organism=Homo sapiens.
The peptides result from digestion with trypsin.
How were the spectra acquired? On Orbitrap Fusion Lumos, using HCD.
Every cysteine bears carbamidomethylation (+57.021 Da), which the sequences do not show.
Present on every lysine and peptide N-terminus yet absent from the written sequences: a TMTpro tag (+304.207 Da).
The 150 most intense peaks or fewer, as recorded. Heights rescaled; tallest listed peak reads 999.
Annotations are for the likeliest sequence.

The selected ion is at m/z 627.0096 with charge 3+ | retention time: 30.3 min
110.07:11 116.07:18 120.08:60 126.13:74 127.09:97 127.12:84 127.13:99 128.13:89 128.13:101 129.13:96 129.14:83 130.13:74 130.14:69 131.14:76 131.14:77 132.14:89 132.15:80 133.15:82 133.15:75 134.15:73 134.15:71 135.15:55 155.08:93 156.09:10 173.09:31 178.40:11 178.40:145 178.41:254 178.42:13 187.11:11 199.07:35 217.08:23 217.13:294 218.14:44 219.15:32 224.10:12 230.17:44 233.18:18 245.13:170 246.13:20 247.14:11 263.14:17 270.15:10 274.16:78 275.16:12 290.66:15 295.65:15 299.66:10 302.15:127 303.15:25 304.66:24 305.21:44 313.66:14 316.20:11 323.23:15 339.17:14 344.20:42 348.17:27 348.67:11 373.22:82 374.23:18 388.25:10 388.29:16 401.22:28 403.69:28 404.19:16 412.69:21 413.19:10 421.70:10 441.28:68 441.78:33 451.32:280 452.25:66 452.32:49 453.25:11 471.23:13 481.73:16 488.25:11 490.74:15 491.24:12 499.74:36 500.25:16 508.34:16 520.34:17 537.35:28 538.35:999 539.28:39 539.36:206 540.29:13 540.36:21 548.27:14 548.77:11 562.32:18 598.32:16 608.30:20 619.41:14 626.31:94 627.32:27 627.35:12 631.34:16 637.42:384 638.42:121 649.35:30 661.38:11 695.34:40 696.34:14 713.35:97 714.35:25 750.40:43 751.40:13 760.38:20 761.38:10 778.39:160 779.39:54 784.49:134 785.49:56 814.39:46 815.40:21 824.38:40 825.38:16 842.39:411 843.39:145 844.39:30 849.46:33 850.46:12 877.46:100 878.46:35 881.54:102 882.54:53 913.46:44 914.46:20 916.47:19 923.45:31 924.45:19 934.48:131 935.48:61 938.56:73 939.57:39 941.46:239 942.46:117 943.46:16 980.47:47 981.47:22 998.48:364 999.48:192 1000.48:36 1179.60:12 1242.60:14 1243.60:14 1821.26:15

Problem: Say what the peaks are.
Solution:
y1 +K	451.32
y2 +S	538.35
y3 +V	637.42
y4 +F	784.49
y5 +P	881.54
y5(2+)	441.28
y6 +G	938.56
b1 +M(ox)	452.25
b2 +S	539.28
b4 +SS	713.35
b5 +E	842.39
b6 +V	941.46
b7 +G	998.48
b9 +PF	1242.60
y2-18	520.34
y3-18	619.41
b3-64	562.32
b3-18	608.30
b4-64	649.35
b4-18	695.34
b5-64	778.39
b5-18	824.38
b6-64	877.46
b6-18	923.45
b7-64	934.48
b7-18	980.47
a3	598.32
a5	814.39
a6	913.46
internal-GP-28	127.09
internal-GP	155.08
internal-VS	187.11
internal-SE-18	199.07
internal-SE	217.08
internal-PF-28	217.13
internal-FV-28	219.15
internal-PF	245.13
internal-FV	247.14
internal-GPF	302.15
internal-PFV	344.20
internal-VGPF	401.22
imm(F)	120.08
cleaved tag	305.21
reporter	126.13
reporter	127.12
reporter	127.13
reporter	128.13
reporter	128.13
reporter	129.13
reporter	129.14
reporter	130.13
reporter	130.14
reporter	131.14
reporter	131.14
reporter	132.14
reporter	132.15
reporter	133.15
reporter	133.15
reporter	134.15
reporter	134.15
reporter	135.15
internal-GP isotope	156.09
internal-PF-28 isotope	218.14
internal-PF isotope	246.13
internal-GPF isotope	303.15
y5(2+) isotope	441.78
y1 isotope	452.32
b1 isotope	453.25
y2 isotope	539.36
b2 isotope	540.29
y2 2nd isotope	540.36
y3 isotope	638.42
b4-18 isotope	696.34
b4 isotope	714.35
b5-64 isotope	779.39
y4 isotope	785.49
a5 isotope	815.40
b5-18 isotope	825.38
b5 isotope	843.39
b5 2nd isotope	844.39
b6-64 isotope	878.46
y5 isotope	882.54
a6 isotope	914.46
b6-18 isotope	924.45
b7-64 isotope	935.48
y6 isotope	939.57
b6 isotope	942.46
b6 2nd isotope	943.46
b7-18 isotope	981.47
b7 isotope	999.48
b7 2nd isotope	1000.48
b9 isotope	1243.60

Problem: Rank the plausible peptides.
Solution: M(ox)SSSEVGPFVSK (confidence 0.99)

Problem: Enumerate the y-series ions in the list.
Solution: y1, y2, y3, y4, y5 and y6.

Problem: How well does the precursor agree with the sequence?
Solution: Compared with the calculated m/z (627.0091), the error amounts to +0.8 ppm.

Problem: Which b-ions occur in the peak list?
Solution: b1, b2, b4, b5, b6, b7 and b9.

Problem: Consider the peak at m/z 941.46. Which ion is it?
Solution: For m/z 941.46, the assignment is b6: the first 6 residues (MSSSEV), charge 1+.